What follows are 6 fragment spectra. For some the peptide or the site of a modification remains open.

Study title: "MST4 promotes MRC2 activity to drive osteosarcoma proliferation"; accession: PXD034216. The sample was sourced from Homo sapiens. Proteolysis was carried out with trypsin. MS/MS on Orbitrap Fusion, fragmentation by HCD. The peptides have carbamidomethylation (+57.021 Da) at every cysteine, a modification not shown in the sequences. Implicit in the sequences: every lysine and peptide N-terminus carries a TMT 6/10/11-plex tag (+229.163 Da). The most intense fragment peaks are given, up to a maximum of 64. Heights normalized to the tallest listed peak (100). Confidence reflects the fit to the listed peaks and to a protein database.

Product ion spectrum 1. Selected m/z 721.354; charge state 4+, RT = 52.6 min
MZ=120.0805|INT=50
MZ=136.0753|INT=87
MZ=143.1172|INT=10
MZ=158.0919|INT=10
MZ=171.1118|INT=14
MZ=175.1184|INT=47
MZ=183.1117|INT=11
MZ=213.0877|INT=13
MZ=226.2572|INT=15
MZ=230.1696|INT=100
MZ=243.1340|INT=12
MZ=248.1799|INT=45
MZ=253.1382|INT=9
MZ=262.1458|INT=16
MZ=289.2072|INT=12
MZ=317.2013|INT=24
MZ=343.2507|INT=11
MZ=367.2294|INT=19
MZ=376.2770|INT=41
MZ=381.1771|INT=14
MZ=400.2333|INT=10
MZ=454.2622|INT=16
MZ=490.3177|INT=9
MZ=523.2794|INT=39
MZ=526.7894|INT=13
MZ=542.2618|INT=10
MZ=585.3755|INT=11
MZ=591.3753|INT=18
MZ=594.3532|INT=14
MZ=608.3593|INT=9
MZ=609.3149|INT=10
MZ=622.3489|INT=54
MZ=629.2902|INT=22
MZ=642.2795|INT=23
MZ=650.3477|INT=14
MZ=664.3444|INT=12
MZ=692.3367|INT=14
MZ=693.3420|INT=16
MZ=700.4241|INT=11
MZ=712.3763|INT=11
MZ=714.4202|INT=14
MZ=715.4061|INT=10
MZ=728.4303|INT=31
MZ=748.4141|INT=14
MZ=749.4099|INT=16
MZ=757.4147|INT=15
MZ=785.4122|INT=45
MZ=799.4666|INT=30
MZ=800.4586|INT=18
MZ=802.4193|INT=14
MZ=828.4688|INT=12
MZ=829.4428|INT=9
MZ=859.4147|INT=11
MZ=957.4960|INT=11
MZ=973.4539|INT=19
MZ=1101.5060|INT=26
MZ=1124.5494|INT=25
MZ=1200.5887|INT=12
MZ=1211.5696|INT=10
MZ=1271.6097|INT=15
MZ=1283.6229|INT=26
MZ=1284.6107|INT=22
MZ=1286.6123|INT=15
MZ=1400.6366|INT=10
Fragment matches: 175.12 (y1 +R) | 542.26 (y4 +HTE) | 629.29 (y5 +S) | 859.41 (y7 +MV) | 973.45 (y8 +N) | 1101.51 (y9 +Q) | 1200.59 (y10 +V) | 1271.61 (y11 +A) | 1400.64 (y12 +E) | 367.23 (b1 +H) | 454.26 (b2 +S) | 523.28 (b3 +S[-18.0106]) | 262.15 (b3^2+) | 622.35 (b4 +V) | 785.41 (b5 +Y) | 158.09 (y1-NH3) | 253.14 (b3-H2O^2+) | 594.35 (a4) | 757.41 (a5) | 136.08 (imm(Y)) | 230.17 (whole tag)
Rank 1: HSS[-18.0106]VYPTQEELEAVQNMVSHTER
Est. probability: 0.75
Also possible: HS[-18.0106]SVYPTQEELEAVQNMVSHTER (confidence 0.10); none of these (confidence 0.15)
The peaks do not settle the modification site.

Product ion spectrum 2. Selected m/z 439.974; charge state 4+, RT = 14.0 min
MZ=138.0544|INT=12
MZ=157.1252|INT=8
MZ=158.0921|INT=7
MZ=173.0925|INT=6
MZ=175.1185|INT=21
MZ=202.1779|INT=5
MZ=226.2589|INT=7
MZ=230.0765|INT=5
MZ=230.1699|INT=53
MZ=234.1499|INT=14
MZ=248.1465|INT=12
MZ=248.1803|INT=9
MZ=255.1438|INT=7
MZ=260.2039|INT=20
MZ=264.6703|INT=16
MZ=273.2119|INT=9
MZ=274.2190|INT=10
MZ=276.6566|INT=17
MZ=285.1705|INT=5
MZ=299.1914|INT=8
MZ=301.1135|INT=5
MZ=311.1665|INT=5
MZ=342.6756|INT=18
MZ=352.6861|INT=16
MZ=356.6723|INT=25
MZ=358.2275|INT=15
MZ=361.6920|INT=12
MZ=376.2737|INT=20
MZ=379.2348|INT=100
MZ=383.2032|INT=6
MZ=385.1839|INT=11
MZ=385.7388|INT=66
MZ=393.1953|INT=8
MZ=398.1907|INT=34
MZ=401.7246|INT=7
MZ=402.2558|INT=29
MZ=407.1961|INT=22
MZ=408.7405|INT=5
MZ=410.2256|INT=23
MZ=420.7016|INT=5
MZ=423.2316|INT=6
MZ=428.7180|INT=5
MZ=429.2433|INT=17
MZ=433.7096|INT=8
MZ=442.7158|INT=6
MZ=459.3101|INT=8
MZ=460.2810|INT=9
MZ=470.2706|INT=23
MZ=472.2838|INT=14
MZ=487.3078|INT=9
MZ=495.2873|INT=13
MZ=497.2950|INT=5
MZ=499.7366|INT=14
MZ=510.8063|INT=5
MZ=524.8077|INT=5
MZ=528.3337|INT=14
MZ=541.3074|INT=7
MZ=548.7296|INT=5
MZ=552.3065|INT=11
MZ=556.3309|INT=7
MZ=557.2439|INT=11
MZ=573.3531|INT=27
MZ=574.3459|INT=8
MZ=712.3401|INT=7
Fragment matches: 376.27 (y1 +K) | 459.31 (y2 +T[-18.0106]) | 573.35 (y3 +N) | 358.23 (b1 +Q) | 495.29 (b2 +H) | 248.15 (b2^2+) | 552.31 (b3 +G) | 276.66 (b3^2+) | 712.34 (b4 +C) | 356.67 (b4^2+) | 407.20 (b5^2+ +T) | 442.72 (b6^2+ +A) | 499.74 (b7^2+ +N) | 557.24 (b8^2+ +D) | 556.33 (y3-NH3) | 428.72 (y6-NH3^2+) | 398.19 (b5-H2O^2+) | 433.71 (b6-H2O^2+) | 548.73 (b8-NH3^2+) | 301.11 (int. AND) | 230.17 (whole tag)
Rank 1: QHGCTANDANT[-18.0106]K
Est. probability: 0.90

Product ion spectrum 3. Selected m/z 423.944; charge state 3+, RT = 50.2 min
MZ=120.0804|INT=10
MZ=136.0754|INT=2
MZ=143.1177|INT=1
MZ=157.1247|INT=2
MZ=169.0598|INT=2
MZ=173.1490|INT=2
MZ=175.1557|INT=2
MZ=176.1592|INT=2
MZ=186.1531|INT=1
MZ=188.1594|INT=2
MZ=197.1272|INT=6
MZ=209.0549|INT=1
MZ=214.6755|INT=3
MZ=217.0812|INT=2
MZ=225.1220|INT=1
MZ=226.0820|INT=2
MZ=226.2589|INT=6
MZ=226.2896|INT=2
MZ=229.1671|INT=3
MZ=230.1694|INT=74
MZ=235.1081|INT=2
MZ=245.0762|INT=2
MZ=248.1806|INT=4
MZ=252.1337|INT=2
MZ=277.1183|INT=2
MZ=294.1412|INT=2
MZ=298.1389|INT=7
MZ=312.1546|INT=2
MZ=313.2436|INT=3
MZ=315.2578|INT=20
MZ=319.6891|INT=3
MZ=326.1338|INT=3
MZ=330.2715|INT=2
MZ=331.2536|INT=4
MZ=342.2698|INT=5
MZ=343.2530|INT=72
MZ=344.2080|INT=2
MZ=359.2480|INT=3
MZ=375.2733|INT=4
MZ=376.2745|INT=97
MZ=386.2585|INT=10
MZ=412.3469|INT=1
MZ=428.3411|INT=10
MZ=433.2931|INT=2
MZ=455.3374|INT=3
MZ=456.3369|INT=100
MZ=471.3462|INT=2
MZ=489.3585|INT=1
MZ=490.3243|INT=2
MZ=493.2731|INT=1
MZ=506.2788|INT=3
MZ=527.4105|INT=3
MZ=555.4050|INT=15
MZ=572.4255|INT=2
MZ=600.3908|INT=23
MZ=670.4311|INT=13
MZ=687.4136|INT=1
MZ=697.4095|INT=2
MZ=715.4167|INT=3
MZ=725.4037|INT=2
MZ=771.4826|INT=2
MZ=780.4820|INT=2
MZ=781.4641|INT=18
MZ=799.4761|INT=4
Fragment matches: 376.27 (y1 +K) | 489.36 (y2 +L) | 600.39 (y3 +E[-18.0106]) | 715.42 (y4 +D) | 343.25 (b1 +I) | 456.34 (b2 +I) | 555.41 (b3 +V) | 670.43 (b4 +D) | 781.46 (b5 +E[-18.0106]) | 359.25 (y1-NH3) | 471.35 (y2-H2O) | 697.41 (y4-H2O) | 315.26 (a1) | 428.34 (a2) | 527.41 (a3) | 197.13 (int. E[-18.0106]L-CO) | 225.12 (int. E[-18.0106]L) | 326.13 (int. VDE[-18.0106]) | 230.17 (whole tag)
Rank 1: IIVDE[-18.0106]LK
Est. probability: 0.90

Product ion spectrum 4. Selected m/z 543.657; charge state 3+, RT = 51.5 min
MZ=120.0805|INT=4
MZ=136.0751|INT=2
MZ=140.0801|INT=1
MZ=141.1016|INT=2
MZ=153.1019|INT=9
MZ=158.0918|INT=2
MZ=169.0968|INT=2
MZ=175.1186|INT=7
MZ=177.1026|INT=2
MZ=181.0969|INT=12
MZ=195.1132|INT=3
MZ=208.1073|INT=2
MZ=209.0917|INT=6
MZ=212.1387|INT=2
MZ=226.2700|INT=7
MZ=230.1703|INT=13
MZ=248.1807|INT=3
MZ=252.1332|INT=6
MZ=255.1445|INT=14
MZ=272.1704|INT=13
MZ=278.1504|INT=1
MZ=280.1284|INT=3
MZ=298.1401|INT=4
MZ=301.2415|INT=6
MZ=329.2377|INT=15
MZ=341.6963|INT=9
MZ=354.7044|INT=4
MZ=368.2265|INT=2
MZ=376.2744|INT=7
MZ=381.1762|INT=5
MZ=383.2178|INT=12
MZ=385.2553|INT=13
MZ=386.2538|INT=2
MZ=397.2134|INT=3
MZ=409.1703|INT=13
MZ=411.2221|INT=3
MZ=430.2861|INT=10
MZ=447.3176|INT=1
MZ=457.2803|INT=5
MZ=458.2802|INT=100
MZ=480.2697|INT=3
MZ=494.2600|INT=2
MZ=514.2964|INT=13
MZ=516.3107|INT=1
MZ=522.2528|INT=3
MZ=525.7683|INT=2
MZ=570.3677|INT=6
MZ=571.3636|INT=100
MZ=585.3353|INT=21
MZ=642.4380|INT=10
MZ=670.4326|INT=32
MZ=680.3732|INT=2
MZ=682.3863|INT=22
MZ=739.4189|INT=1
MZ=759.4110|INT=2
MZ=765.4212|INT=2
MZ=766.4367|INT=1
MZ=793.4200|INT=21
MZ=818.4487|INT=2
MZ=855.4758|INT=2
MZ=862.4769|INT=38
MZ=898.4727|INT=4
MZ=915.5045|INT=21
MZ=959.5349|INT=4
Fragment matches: 175.12 (y1 +R) | 272.17 (y2 +P) | 385.26 (y3 +I) | 514.30 (y4 +E) | 585.34 (y5 +A) | 682.39 (y6 +P) | 341.70 (y6^2+) | 765.42 (y7 +T[-18.0106]) | 383.22 (y7^2+) | 862.48 (y8 +P) | 959.53 (y9 +P) | 480.27 (y9^2+) | 329.24 (b1 +V) | 458.28 (b2 +E) | 571.36 (b3 +L) | 670.43 (b4 +V) | 158.09 (y1-NH3) | 255.14 (y2-NH3) | 368.23 (y3-NH3) | 301.24 (a1) | 430.29 (a2) | 642.44 (a4) | 141.10 (int. PA-CO) | 153.10 (int. PT[-18.0106]-CO) | 169.10 (int. PA) | 181.10 (int. PT[-18.0106]) | 195.11 (int. PP) | 252.13 (int. T[-18.0106]PA) | 278.15 (int. PPT[-18.0106]) | 280.13 (int. PAE-H2O) | 298.14 (int. PAE) | 381.18 (int. T[-18.0106]PAE) | 411.22 (int. PAEI) | 230.17 (whole tag)
Rank 1: VELVPPT[-18.0106]PAEIPR
Est. probability: 0.90

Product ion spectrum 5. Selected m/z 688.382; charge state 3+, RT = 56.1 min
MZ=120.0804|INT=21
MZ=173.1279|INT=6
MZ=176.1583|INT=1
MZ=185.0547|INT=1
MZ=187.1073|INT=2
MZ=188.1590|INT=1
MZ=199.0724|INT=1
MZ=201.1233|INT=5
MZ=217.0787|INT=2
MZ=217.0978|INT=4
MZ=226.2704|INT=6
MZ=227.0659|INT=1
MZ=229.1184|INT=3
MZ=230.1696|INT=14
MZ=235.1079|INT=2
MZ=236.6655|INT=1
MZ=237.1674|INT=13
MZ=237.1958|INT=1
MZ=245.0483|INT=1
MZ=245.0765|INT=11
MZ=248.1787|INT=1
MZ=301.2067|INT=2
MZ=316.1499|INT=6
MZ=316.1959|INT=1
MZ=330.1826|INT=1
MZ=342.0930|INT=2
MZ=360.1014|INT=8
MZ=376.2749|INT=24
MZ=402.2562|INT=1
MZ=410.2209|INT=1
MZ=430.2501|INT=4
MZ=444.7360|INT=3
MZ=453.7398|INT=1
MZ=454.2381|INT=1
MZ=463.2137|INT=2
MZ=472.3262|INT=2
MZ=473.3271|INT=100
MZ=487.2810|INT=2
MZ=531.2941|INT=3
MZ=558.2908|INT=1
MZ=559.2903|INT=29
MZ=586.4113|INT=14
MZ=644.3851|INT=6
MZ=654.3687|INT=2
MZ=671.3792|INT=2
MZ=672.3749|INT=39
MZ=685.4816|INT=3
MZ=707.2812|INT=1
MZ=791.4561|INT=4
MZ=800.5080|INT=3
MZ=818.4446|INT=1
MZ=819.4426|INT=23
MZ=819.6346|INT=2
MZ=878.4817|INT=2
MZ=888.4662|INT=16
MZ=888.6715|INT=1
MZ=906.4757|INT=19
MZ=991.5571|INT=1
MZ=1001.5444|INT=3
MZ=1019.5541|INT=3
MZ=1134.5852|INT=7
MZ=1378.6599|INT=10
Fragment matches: 376.27 (y1 +K) | 473.33 (y2 +P) | 237.17 (y2^2+) | 586.41 (y3 +L) | 685.48 (y4 +V) | 800.51 (y5 +D) | 301.21 (b1 +A) | 430.25 (b2 +E) | 559.29 (b3 +E) | 672.37 (b4 +I) | 819.44 (b5 +F) | 906.48 (b6 +S) | 1019.55 (b7 +L) | 1134.59 (b8 +D) | 1378.66 (b10 +ED) | 654.37 (b4-H2O) | 888.47 (b6-H2O) | 1001.54 (b7-H2O) | 402.26 (a2) | 531.29 (a3) | 644.39 (a4) | 878.48 (a6) | 991.56 (a7) | 173.13 (int. SL-CO) | 201.12 (int. SL) | 217.10 (int. FS-H2O) | 227.07 (int. DE-H2O) | 229.12 (int. LD) | 235.11 (int. FS) | 245.08 (int. DE) | 316.15 (int. SLD) | 342.09 (int. DED-H2O) | 360.10 (int. DED) | 120.08 (imm(F)) | 230.17 (whole tag)
Rank 1: AEEIFSLDEDVLPK
Est. probability: 0.99

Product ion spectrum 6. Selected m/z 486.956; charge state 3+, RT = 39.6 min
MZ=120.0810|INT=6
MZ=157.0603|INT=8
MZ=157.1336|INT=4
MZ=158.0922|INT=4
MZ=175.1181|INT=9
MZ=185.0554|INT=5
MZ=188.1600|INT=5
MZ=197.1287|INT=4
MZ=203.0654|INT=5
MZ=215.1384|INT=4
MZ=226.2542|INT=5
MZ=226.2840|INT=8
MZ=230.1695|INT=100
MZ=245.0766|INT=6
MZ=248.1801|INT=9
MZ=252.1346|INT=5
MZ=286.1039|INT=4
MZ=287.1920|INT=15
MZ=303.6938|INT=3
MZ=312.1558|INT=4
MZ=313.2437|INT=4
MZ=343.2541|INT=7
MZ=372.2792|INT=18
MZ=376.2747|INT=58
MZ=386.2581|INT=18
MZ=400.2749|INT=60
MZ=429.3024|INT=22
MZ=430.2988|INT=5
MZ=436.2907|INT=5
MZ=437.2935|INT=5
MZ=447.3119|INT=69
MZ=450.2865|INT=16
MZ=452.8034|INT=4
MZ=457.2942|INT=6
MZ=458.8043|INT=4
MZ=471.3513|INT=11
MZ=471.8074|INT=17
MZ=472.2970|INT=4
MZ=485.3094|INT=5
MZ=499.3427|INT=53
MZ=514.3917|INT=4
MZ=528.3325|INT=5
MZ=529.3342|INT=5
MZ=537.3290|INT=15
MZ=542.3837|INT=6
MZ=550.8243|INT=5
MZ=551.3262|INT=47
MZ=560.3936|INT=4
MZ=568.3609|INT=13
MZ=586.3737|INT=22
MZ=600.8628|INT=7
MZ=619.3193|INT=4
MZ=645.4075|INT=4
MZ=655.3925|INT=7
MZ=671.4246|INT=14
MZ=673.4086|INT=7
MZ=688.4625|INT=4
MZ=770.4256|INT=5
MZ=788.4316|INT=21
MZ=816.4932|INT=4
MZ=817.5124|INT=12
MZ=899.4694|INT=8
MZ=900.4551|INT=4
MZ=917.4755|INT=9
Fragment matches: nothing assigned
Rank 1: none found